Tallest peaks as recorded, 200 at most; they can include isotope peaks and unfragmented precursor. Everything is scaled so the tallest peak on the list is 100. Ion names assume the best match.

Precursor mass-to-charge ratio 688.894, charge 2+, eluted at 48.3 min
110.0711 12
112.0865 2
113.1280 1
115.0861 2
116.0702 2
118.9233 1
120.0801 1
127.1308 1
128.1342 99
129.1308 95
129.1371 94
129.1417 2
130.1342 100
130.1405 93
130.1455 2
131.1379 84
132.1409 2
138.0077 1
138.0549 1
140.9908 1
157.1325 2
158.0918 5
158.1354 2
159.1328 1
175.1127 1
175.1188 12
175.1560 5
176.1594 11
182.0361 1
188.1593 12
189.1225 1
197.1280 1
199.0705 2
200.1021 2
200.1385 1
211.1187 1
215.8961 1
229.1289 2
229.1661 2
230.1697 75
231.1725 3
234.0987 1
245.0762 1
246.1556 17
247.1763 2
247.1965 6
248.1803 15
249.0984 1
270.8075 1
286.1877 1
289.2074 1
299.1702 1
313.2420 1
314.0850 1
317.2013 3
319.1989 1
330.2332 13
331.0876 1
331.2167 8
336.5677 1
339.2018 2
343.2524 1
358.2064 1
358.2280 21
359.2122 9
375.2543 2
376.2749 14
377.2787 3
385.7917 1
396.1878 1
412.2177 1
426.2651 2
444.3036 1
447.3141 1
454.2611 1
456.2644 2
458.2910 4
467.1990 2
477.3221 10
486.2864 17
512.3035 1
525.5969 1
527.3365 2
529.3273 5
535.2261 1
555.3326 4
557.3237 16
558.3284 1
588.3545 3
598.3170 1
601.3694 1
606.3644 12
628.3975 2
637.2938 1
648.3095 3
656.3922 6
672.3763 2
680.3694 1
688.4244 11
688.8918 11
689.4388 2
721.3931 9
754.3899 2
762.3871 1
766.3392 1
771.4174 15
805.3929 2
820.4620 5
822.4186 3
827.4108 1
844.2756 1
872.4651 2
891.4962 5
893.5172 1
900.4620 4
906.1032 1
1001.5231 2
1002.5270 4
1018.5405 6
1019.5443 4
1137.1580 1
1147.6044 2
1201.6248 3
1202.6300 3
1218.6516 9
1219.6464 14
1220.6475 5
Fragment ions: reporter (127.1308), reporter (128.1342), reporter (129.1308), reporter (129.1371), reporter (129.1417), reporter (130.1342), reporter (130.1405), reporter (130.1455), reporter (131.1379), reporter M+1 (132.1409), whole tag (230.1697), whole tag M+1 (231.1725), internal QAV (299.1702), a1 (330.2332), b1 (358.2280), y1 (376.2749), y1 M+1 (377.2787), a2 (458.2910), y2 (477.3221), b2 (486.2864), a3 (529.3273), b3 (557.3237), b3 M+1 (558.3284), y3-H2O (588.3545), y3 (606.3644), a4 (628.3975), b4 (656.3922), p^2+ (688.8918), y4 (721.3931), b5-NH3 (754.3899), b5 (771.4174), y5 (820.4620), a6 (872.4651), y6 (891.4962), b6 (900.4620), y7-NH3 (1002.5270)
Sequences that fit:
* [+229.1629]-QQAVDETK[+229.1629] - 0.99
Bond coverage: 7 of 7
Species: Homo sapiens
Measured neutral mass: 1375.773 Da

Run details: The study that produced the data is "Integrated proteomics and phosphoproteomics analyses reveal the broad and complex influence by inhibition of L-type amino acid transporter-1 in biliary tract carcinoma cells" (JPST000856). The biological source of the sample is Homo sapiens. Recorded for this sample: strain: KKU-213; material: biliary tract cancer cells; extract: whole proteome. Proteins were subjected to digestion with trypsin. Instrument = Q Exactive.